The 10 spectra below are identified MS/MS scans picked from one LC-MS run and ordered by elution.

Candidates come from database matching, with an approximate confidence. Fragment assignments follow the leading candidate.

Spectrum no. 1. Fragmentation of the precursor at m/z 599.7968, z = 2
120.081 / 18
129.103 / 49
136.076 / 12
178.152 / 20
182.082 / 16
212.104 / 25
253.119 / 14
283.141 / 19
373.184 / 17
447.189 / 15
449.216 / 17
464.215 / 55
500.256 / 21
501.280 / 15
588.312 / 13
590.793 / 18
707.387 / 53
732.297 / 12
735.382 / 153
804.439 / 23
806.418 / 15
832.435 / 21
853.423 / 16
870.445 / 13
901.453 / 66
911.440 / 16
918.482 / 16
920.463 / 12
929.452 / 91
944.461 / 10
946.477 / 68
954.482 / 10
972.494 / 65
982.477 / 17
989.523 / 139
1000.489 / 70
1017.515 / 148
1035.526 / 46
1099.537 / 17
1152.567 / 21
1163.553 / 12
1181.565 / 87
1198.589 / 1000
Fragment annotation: {"F immonium": 120.081, "Y immonium": 136.076, "y1": 182.082, "y2": 253.119, "PNA internal": 283.141, "b3": 373.184, "y4-NH3": 447.189, "y4": 464.215, "b9-H2O++": 500.256, "b4": 501.280, "b5": 588.312, "prec-H2O++": 590.793, "a6": 707.387, "b6": 735.382, "a7": 804.439, "b7": 832.435, "a8": 918.482, "b8-NH3": 929.452, "b8": 946.477, "a9": 989.523, "b9-NH3": 1000.489, "b9": 1017.515, "prec": 1198.589}
Candidate: RTDKSFPNAY
How sure: very strong
Mods: none
Intensity explained: 79%
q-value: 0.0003
Source protein: mRNA-capping enzyme (RNGTT, O60942)
Organism: Homo sapiens

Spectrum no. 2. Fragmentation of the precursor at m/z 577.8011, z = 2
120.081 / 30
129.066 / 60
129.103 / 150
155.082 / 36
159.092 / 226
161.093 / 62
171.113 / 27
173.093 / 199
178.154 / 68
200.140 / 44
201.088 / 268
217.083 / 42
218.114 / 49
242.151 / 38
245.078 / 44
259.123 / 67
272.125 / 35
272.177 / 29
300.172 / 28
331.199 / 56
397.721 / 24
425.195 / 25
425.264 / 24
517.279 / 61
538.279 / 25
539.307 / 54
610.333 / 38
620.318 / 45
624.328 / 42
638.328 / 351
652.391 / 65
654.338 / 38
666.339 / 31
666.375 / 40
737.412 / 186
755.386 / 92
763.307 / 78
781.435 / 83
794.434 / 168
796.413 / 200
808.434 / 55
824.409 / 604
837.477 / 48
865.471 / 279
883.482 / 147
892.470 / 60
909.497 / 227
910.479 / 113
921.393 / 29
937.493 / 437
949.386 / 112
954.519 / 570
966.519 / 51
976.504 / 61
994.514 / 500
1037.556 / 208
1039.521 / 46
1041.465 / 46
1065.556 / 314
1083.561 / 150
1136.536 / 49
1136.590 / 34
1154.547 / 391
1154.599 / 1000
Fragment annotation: {"GA internal": 129.066, "W immonium": 159.092, "y2": 161.093, "LG internal": 171.113, "a2": 173.093, "AK internal": 200.140, "b2": 201.088, "y3": 218.114, "LGA internal": 242.151, "b3": 272.125, "WL-CO internal": 272.177, "WL internal": 300.172, "y4": 331.199, "THW internal": 425.195, "y5": 517.279, "THWL internal": 538.279, "a6": 610.333, "b6-H2O": 620.318, "b6": 638.328, "y6": 654.338, "y7": 755.386, "a7": 796.413, "b7": 824.409, "y8-H2O": 865.471, "y8": 883.482, "a8": 909.497, "b8": 937.493, "y9": 954.519, "a9": 966.519, "b9-H2O": 976.504, "b9": 994.514, "a10": 1037.556, "b10": 1065.556, "y10": 1083.561, "prec": 1154.599}
Candidate: AEAKTHWLGAA
How sure: very strong
Mods: none
Intensity explained: 75%
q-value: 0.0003
Source protein: Secretogranin-2 (SCG2, P13521)
Organism: Homo sapiens

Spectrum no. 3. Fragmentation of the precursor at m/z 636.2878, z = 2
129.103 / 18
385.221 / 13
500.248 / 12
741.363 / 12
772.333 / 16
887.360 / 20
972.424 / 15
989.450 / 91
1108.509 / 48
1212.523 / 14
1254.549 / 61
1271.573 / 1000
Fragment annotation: {"b3": 385.221, "b4": 500.248, "y6": 772.333, "y7": 887.360, "b8-NH3": 972.424, "b8": 989.450, "prec": 1271.573}
Candidate: RLDDRMSDTY
How sure: strong
Mods: none
Intensity explained: 88%
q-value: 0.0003
Source protein: Voltage-gated potassium channel regulatory subunit KCNG3 (KCNG3, Q8TAE7)
Organism: Homo sapiens

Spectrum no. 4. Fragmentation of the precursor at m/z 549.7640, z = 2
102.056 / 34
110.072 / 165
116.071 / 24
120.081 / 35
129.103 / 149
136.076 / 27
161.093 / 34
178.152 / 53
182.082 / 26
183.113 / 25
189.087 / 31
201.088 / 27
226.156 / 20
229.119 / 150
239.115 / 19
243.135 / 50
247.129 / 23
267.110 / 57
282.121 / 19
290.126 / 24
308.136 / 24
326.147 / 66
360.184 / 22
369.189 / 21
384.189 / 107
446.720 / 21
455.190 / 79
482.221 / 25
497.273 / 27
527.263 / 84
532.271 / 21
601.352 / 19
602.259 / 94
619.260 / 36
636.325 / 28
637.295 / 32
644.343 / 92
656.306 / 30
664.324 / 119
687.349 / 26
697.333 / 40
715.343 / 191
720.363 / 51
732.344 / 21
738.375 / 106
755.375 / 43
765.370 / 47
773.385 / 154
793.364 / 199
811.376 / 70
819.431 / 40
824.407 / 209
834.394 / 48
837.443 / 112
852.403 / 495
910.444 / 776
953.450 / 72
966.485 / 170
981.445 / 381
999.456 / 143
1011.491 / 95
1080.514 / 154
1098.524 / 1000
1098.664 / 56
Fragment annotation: {"E immonium": 102.056, "H immonium": 110.072, "F immonium": 120.081, "a2": 161.093, "b2": 189.087, "y2-H2O": 229.119, "TH internal": 239.115, "y2": 247.129, "HE internal": 267.110, "b3-H2O": 308.136, "b3": 326.147, "y3": 384.189, "y7-H2O++": 446.720, "b4": 455.190, "b8-H2O++": 482.221, "y4": 497.273, "HEFL internal": 527.263, "b5": 602.259, "y5": 644.343, "a6": 687.349, "b6-H2O": 697.333, "b6": 715.343, "y6-H2O": 755.375, "y6": 773.385, "a7": 824.407, "b7-H2O": 834.394, "b7": 852.403, "y7": 910.444, "a8": 953.450, "b8": 981.445, "y8": 1011.491, "prec": 1098.524}
Candidate: STHEFLHEV
How sure: very strong
Mods: none
Intensity explained: 71%
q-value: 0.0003
Source protein: Vacuolar protein sorting-associated protein 16 homolog (VPS16, Q9H269)
Organism: Homo sapiens

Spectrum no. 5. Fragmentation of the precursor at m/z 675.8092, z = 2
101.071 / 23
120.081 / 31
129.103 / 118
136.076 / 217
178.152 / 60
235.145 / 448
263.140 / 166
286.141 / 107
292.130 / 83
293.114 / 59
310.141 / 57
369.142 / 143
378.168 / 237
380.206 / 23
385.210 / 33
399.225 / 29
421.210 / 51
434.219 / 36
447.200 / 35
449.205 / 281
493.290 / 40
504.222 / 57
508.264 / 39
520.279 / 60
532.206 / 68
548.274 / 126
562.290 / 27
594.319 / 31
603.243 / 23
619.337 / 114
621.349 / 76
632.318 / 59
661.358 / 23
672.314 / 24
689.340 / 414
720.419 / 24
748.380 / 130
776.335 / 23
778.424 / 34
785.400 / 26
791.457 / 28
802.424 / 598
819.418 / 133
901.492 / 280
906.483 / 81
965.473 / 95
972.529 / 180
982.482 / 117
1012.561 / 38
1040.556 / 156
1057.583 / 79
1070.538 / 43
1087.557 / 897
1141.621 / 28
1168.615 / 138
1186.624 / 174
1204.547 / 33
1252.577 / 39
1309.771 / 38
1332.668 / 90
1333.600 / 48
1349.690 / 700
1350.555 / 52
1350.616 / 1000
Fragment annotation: {"Q immonium": 101.071, "Y immonium": 136.076, "b3": 369.142, "y4": 434.219, "b4": 532.206, "b5": 603.243, "y6": 619.337, "y7": 748.380, "y8": 819.418, "y9": 982.482, "b10": 1204.547, "prec": 1350.616}
Candidate: (pyro)-QEQYAEGKMRGA
How sure: strong
Mods: cyclisation to pyroglutamate on the N-terminus
Intensity explained: 23%
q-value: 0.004
Source protein: Mortality factor 4-like protein 1 (MORF4L1, Q9UBU8)
Organism: Homo sapiens
Further peaks fit a co-eluting peptide: YVDAVLGKGHQY, 2+, precursor 675.35. Ions: b2 263.140, y2 310.141, b3 378.168, y3 447.200, b4 449.205, y4 504.222, b5 548.274, y5 632.318, b6 661.358, y6 689.340, y7 802.424, y8 901.492, y9 972.529, b10 1040.556, y10 1087.557, b11 1168.615, y11 1186.624

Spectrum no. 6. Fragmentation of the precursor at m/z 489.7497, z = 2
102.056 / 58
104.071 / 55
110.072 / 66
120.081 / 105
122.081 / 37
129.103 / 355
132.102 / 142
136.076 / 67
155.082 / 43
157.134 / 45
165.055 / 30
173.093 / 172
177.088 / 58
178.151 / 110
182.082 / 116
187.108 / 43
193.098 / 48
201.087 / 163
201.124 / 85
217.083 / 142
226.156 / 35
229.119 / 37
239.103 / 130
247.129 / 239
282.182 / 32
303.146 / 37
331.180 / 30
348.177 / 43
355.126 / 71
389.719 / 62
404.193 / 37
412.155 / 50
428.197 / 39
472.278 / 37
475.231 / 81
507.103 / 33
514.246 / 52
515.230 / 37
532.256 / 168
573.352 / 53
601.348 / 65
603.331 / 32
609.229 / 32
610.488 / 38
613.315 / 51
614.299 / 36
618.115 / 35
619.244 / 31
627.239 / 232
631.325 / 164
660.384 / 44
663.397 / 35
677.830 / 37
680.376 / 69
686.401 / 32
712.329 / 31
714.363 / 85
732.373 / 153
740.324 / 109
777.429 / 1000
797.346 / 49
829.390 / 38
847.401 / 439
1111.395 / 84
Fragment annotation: {"y1": 132.102, "y2-H2O": 229.119, "y2": 247.129, "b3": 331.180, "y3": 348.177, "b4-NH3": 428.197, "b5-H2O": 514.246, "b5-NH3": 515.230, "b5": 532.256, "a6": 603.331, "b6-H2O": 613.315, "b6-NH3": 614.299, "b6": 631.325, "b7-H2O": 714.363, "b7": 732.373, "b8-H2O": 829.390, "b8": 847.401}
Candidate: KMANSVTDL
How sure: very strong
Mods: none
Intensity explained: 29%
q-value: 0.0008
Source protein: N-alpha-acetyltransferase 35, NatC auxiliary subunit (NAA35, Q5VZE5)
Organism: Homo sapiens

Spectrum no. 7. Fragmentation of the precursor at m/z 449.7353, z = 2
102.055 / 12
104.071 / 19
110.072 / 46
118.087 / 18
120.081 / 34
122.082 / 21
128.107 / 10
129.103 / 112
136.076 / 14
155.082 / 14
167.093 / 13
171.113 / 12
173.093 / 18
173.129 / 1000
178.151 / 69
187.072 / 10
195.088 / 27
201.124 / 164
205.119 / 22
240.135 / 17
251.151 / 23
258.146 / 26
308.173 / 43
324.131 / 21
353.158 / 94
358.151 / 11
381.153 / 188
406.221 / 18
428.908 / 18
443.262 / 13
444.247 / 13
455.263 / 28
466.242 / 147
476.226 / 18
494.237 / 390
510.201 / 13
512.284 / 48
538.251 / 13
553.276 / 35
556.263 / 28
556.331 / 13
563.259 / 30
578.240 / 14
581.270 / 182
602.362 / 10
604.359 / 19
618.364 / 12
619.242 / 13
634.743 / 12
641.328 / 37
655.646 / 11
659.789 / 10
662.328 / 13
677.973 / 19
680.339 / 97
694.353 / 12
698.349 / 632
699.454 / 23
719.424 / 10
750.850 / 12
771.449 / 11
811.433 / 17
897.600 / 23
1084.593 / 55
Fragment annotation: {"E immonium": 102.055, "H immonium": 110.072, "y1": 118.087, "GH-CO internal": 167.093, "LG internal": 171.113, "a2": 173.129, "GE internal": 187.072, "GH internal": 195.088, "b2": 201.124, "y2": 205.119, "b3-H2O": 240.135, "HL internal": 251.151, "b3": 258.146, "GHL internal": 308.173, "EGH internal": 324.131, "GEGH internal": 381.153, "y8++": 406.221, "y4": 455.263, "y5": 512.284, "a6": 553.276, "b6-H2O": 563.259, "b6": 581.270, "y6": 641.328, "y7-H2O": 680.339, "b7": 694.353, "y7": 698.349, "y8": 811.433}
Candidate: SLGEGHLSV
How sure: very strong
Mods: none
Intensity explained: 67%
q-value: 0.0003
Source protein: Neuroblast differentiation-associated protein AHNAK (AHNAK, Q09666)
Organism: Homo sapiens

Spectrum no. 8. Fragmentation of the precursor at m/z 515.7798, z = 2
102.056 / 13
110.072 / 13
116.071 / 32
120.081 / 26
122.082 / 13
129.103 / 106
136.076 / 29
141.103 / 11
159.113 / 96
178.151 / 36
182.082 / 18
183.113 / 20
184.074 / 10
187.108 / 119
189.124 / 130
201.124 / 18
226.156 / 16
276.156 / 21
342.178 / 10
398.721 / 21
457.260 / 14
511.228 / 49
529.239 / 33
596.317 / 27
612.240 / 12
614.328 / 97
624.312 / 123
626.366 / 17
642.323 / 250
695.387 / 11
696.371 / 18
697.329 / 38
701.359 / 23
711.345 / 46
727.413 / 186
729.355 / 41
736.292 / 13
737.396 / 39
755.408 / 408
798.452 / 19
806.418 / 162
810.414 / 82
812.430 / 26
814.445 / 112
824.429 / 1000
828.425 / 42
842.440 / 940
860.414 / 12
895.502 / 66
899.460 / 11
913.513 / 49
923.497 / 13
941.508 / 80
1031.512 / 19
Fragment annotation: {"a1": 102.056, "SV-CO internal": 159.113, "LS-H2O internal": 183.113, "SV internal": 187.108, "y2": 189.124, "LS internal": 201.124, "y3": 276.156, "b4-H2O": 511.228, "b4": 529.239, "a5": 614.328, "b5-H2O": 624.312, "b5": 642.323, "a6": 727.413, "b6-H2O": 737.396, "b6": 755.408, "a7": 814.445, "b7-H2O": 824.429, "b7": 842.440, "a8": 913.513, "b8-H2O": 923.497, "b8": 941.508}
Candidate: EERNLLSVA
How sure: very strong
Mods: none
Intensity explained: 79%
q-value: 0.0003

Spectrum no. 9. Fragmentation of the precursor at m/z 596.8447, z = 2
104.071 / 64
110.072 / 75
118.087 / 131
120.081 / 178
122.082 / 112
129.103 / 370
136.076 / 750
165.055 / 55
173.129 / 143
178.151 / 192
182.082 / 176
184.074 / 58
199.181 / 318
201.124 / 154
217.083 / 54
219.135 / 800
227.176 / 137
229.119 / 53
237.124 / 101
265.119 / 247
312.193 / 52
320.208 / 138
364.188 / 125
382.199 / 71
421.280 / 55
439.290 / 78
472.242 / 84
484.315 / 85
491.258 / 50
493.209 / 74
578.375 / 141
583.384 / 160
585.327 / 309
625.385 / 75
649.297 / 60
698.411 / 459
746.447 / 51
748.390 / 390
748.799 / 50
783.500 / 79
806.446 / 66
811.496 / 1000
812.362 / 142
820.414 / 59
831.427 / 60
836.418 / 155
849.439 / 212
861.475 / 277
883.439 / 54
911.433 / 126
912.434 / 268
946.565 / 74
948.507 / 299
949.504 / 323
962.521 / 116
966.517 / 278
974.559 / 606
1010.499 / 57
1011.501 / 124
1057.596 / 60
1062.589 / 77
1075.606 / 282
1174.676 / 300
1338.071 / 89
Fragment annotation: {"y1": 118.087, "Y immonium": 136.076, "a2": 199.181, "y2-H2O": 201.124, "y2": 219.135, "b2": 227.176, "EV internal": 229.119, "YT-CO internal": 237.124, "YT internal": 265.119, "y3-H2O": 364.188, "y3": 382.199, "KEVD internal": 472.242, "b4": 484.315, "b5": 583.384, "b6": 698.411, "a7": 783.500, "b7": 811.496, "y7-H2O": 820.414, "a8": 946.565, "y8-H2O": 948.507, "y8-H2O isotope": 949.504, "y8": 966.517, "b8": 974.559, "b9-H2O": 1057.596, "b9": 1075.606}
Candidate: LIKEVDIYTV
How sure: very strong
Mods: none
Intensity explained: 57%
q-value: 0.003

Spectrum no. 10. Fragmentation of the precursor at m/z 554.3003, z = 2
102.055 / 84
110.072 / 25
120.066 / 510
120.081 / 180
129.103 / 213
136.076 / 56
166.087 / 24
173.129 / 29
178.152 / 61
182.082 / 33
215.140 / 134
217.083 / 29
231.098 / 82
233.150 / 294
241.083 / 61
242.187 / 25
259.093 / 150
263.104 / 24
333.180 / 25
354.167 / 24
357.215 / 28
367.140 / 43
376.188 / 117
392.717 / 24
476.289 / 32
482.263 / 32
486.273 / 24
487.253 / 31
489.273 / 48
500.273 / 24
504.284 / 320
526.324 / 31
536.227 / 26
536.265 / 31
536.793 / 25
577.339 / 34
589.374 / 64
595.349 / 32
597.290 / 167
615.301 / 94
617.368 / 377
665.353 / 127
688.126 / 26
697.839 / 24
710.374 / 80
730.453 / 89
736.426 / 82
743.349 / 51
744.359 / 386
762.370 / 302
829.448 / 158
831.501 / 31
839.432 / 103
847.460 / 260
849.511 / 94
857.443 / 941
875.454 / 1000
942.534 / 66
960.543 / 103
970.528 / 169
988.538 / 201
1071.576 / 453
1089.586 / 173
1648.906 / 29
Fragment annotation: {"a1": 102.055, "y1": 120.066, "F immonium": 120.081, "y2-H2O": 215.140, "a2": 231.098, "y2": 233.150, "b2-H2O": 241.083, "IK internal": 242.187, "b2": 259.093, "DF internal": 263.104, "b3-H2O": 354.167, "IKD internal": 357.215, "DFL internal": 376.188, "b4-H2O": 482.263, "DFLL internal": 489.273, "b4": 500.273, "IKDF internal": 504.284, "b5-H2O": 597.290, "b5": 615.301, "y6": 736.426, "b6-H2O": 744.359, "b6": 762.370, "y7-H2O": 831.501, "a7": 847.460, "y7": 849.511, "b7-H2O": 857.443, "b7": 875.454, "y8-H2O": 960.543, "b8-H2O": 970.528, "b8": 988.538}
Candidate: EEIKDFLLT
How sure: very strong
Mods: none
Intensity explained: 69%
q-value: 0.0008
Source protein: Large ribosomal subunit protein eL38 (RPL38, P63173)
Organism: Homo sapiens

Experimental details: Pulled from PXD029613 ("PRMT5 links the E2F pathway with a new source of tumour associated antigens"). The sample comes from Homo sapiens. Sample conditions: strain: HCT116; material: colon cancer cells. Data were acquired on peptides that had not been treated with a protease. These spectra were measured on Orbitrap Fusion Lumos.